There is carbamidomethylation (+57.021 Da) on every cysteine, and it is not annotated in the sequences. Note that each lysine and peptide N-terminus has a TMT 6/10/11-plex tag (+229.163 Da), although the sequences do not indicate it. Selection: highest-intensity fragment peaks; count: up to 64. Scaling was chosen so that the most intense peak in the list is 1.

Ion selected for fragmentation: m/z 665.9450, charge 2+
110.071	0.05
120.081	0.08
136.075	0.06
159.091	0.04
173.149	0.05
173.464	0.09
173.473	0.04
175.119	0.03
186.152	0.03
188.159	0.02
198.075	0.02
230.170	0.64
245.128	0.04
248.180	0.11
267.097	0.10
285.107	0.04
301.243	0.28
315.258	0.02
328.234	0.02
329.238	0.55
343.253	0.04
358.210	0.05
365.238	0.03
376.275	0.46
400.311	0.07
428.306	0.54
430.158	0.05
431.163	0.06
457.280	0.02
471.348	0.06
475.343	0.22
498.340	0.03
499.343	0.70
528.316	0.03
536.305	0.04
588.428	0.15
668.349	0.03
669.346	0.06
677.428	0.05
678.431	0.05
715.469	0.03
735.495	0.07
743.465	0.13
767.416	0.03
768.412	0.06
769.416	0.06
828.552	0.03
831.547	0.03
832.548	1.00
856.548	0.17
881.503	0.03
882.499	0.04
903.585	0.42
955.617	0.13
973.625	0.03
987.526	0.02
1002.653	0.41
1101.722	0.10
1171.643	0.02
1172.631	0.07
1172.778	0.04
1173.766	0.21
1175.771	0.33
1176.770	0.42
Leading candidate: VVAPFLVK
Confidence: near certain, 99%
Formula: C60[13C]8H113N11[15N]2O13 | Calculated monoisotopic mass: 1329.8790 Da | Mass error: -2.7 ppm | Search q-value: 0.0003 | Protein: Very-long-chain 3-oxoacyl-CoA reductase (CTHT_0036260, G0S7B5) | Taxon: Chaetomium thermophilum
Identified fragments: 832.548 y5; 499.343 b3; 230.170 intact tag; 329.238 b1; 428.306 b2; 376.275 y1; 903.585 y6; 1002.653 y7; 301.243 a1; 475.343 y2; 856.548 b6; 588.428 y3; 955.617 b7; 743.465 b5; 120.081 imm(F); 400.311 a2; 735.495 y4; 471.348 a3; 358.210 int. PFL; 245.128 int. PF; 715.469 a5; 828.552 a6; 457.280 int. PFLV

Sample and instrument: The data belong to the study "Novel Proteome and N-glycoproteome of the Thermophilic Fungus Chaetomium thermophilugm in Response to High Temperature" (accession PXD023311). The analysed material came from Thermochaetoides thermophila. Sample details: strain: CGMCC 3.17990; material: mycelium; medium: CCM medium; time: 3 days growth; temperature: 30, 50 and 55 °C mixed in one TMT set; fraction: 18. The sample was digested using trypsin. Mass spectrometer: Q Exactive Plus. Fragmentation method: HCD.